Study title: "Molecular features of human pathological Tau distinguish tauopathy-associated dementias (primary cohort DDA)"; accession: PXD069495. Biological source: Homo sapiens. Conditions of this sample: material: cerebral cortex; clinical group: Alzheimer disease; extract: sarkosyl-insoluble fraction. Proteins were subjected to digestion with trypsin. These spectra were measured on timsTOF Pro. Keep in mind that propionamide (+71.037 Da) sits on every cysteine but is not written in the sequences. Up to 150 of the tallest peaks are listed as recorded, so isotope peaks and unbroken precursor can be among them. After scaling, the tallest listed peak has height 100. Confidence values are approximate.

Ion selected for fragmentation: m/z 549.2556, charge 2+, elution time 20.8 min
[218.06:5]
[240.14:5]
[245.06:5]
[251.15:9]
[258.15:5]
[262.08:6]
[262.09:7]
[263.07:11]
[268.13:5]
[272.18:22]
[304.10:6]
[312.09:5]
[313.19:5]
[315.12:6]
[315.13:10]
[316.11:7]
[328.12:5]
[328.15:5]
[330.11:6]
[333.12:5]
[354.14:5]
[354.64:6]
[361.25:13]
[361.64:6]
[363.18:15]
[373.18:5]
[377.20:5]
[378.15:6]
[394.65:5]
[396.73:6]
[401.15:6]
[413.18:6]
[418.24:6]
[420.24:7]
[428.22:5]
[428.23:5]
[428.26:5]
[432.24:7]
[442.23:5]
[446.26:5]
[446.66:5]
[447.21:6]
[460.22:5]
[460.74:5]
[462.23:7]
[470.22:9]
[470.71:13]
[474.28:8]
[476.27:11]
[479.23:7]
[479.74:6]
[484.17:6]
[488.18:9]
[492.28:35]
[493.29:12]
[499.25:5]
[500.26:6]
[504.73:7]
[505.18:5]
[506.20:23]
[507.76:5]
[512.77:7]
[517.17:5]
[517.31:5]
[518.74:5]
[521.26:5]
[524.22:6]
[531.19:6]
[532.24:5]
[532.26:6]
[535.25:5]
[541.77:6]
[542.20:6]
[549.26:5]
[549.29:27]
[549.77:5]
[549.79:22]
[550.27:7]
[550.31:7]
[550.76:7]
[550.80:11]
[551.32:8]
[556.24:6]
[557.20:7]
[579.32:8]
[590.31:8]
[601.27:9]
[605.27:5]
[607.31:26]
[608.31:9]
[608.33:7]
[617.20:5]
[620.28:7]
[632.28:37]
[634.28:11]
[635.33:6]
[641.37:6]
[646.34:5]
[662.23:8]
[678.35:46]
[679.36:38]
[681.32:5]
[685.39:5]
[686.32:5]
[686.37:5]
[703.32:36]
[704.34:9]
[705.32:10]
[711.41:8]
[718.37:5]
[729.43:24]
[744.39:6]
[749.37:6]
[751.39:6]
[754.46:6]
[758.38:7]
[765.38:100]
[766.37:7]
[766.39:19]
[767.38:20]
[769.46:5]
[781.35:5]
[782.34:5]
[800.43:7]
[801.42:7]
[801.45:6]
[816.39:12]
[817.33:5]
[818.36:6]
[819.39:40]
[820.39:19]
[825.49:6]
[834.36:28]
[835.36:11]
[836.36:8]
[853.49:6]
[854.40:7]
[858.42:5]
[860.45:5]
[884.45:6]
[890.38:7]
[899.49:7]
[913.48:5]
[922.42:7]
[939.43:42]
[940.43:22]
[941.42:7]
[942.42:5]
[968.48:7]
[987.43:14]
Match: ASCSADMTIK
Conf.: 99%
Chemical formula: C43H76N12O17S2 | Theoretical neutral mass: 1096.4893 Da | Intensity explained: 26% | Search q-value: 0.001 | Source protein: Platelet-activating factor acetylhydrolase IB subunit beta (PAFAH1B1, P43034) | Organism: Homo sapiens | Neutral mass: 1096.497 Da | Order not fixed by the main ion series: A1-S2, T8-K10
Fragment annotation:
b3-H2O: 315.12
b3: 333.12
y3: 361.25
y8²⁺: 470.22
y4-H2O: 474.28
y4: 492.28
y4 isotope: 493.29
y9-H2O²⁺: 504.73
y5: 607.31
y6: 678.35
y6 isotope: 679.36
y7: 765.38
y7 isotope: 766.39
y8: 939.43
y8 isotope: 940.43